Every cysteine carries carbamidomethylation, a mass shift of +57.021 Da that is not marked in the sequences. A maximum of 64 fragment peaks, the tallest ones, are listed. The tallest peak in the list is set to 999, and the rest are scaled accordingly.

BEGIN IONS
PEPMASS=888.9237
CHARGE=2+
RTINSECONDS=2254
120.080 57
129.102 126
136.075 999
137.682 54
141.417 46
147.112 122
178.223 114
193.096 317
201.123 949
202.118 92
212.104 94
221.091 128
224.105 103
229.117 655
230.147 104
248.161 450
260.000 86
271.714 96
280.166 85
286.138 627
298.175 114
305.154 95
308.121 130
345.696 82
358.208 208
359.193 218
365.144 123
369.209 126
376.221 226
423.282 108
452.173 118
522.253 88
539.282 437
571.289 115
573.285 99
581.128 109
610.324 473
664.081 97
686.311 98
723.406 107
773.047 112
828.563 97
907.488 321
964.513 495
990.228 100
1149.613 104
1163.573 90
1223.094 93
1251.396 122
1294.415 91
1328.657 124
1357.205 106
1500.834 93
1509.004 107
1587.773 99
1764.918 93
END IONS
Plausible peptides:
  DLGYSNYGPSIAYQTK - confident
Modifications: none; Chemical formula: C80H117N19O27; Calculated mass: 1775.8366 Da; Share of listed intensity explained: 70%; Measured neutral mass: 1775.833 Da; Residues whose order the peaks leave open: D1-L2, S5-Y7, P9-S10
Matched peaks: y1-H2O = 129.102; imm. Y = 136.075; y1 = 147.112; int(GY-CO) = 193.096; a2 = 201.123; int(GY) = 221.091; b2 = 229.117; y2-H2O = 230.147; y2 = 248.161; int(PSI-H2O) = 280.166; b3 = 286.138; int(PSI) = 298.175; y3-H2O = 358.208; y3-NH3 = 359.193; int(YSN) = 365.144; y3 = 376.221; y4-NH3 = 522.253; y4 = 539.282; y5 = 610.324; y6 = 723.406; y8 = 907.488; y9 = 964.513; y12 = 1328.657

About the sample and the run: The sample: run type: standard. Fragmentation: HCD. Origin: chemical peptide synthesis.